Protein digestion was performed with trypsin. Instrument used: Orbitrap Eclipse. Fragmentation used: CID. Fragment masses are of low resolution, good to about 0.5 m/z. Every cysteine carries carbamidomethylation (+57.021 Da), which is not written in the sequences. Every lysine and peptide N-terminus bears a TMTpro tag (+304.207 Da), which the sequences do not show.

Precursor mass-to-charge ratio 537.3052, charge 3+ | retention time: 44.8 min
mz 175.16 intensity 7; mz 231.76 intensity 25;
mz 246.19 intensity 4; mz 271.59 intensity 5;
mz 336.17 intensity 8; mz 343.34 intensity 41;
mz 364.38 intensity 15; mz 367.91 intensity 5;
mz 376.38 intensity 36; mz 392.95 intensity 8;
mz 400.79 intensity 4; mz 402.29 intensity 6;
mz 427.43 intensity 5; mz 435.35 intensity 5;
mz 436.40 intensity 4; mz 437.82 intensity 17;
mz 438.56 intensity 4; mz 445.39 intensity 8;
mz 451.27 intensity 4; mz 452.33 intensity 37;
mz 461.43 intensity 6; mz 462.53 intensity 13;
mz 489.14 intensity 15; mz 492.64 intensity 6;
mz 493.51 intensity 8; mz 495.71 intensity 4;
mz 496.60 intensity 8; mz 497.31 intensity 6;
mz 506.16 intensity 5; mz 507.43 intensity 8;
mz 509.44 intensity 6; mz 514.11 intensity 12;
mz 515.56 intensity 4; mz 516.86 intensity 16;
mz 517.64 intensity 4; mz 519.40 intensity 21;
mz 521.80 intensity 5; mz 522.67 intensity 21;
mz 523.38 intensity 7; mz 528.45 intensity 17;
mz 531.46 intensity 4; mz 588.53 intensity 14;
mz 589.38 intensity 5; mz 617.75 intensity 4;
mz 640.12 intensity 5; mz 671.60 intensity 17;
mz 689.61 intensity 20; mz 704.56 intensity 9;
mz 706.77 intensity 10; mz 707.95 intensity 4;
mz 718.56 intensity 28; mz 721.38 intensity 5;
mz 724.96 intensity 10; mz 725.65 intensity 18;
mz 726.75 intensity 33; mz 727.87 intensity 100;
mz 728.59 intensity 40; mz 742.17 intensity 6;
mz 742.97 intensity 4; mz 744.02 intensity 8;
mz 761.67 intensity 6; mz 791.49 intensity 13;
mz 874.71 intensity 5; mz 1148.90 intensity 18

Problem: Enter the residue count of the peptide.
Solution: A total of 12 residues.

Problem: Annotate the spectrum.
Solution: y1 +R (175.16), y3 +MR (462.53), y3++ (231.76), y6 +SGD (721.38), b1 +A (376.38), b3 +LV (588.53), b4 +T (689.61), b7++ +LSS (489.14), b9 +GD (1148.90), b11++ +MR (718.56), y7-NH3 (791.49), y8-H2O++ (452.33), b4-H2O (671.60), b6++ or y3-NH3 (445.39), b3 M+1 (589.38)

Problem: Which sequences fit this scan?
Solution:
#1 ALVTLSSGDMRR - 0.99

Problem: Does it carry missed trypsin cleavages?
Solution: Yes: after R11 (1 in all).

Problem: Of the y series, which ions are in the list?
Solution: y1, y3 and y6.

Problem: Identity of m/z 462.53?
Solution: m/z 462.53 is assigned as y3, that is, the last 3 residues (MRR), charge 1+.

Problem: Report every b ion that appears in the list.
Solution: b1, b3, b4, b7, b9 and b11.